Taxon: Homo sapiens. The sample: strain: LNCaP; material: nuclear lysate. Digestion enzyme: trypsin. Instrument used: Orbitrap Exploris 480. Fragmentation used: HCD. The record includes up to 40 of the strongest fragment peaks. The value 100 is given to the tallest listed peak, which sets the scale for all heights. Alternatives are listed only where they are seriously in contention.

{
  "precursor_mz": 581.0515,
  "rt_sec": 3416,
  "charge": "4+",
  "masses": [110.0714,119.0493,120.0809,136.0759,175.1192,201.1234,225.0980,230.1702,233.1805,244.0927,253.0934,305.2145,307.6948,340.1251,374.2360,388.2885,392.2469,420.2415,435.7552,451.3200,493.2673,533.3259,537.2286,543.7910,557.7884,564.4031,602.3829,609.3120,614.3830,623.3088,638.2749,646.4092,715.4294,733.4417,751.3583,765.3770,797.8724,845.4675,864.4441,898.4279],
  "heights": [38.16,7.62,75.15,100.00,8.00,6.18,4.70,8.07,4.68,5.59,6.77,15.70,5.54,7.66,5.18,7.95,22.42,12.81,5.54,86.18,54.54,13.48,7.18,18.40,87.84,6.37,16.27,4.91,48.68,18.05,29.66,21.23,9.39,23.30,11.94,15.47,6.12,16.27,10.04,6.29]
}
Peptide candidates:
1. (tmtpro)-DLISHDEMFSDIYK(tmtpro) (confidence 0.99)
Modified residues: a TMTpro tag on the N-terminus and a TMTpro tag on K14 | Elemental formula: C92[13C]14H163N19[15N]4O32S | Monoisotopic mass: 2320.1906 Da | Precursor mass error: -5.9 ppm | Explained intensity: 78% | Bond coverage: 11 of 13 | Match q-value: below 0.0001 | Protein's organism: Homo sapiens
Ion assignments:
110.07: imm H
120.08: imm F
136.08: imm Y
201.12: int. IS
225.10: int. SH
253.09: int. HD
305.21: tag ion
307.69: y2²⁺
340.13: int. SHD
392.25: a1
420.24: b1
435.76: b5²⁺
451.32: y1
493.27: b6²⁺
533.33: b2
557.79: b7²⁺
614.38: y2
623.31: b8²⁺
646.41: b3
715.43: b4-H2O
733.44: b4
797.87: b11²⁺